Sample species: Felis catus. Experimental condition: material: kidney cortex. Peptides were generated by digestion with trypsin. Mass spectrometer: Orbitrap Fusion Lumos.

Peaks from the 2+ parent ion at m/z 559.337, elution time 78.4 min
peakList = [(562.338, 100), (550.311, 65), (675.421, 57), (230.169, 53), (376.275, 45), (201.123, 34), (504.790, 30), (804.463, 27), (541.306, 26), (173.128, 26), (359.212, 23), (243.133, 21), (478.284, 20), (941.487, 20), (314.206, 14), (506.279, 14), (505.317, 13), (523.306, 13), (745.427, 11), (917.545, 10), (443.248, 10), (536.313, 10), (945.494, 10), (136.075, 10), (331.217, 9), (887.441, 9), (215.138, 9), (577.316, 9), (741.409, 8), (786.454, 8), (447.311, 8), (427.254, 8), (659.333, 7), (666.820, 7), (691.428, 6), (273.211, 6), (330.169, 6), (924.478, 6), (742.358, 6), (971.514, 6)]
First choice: SLLELGEK[TMT6plex] (99%)
PTMs: a TMT 6/10/11-plex tag on K8
Intensity explained: 55%
Bonds covered: 6 of 7
From protein: Spectrin alpha, non-erythrocytic 1 (SPTAN1, A0ABI8AFI9)
Position in protein: 1075-1082
Neutral mass: 1116.659 Da
Stretches of unproven order: S1-L2
Matched peaks:
- 376.275: y1
- 505.317: y2
- 562.338: y3
- 675.421: y4
- 804.463: y5
- 917.545: y6
- 201.123: b2
- 314.206: b3
- 443.248: b4
- 786.454: y5-18
- 173.128: a2
- 215.138: internal-LE-28
- 243.133: internal-LE
- 230.169: tag ion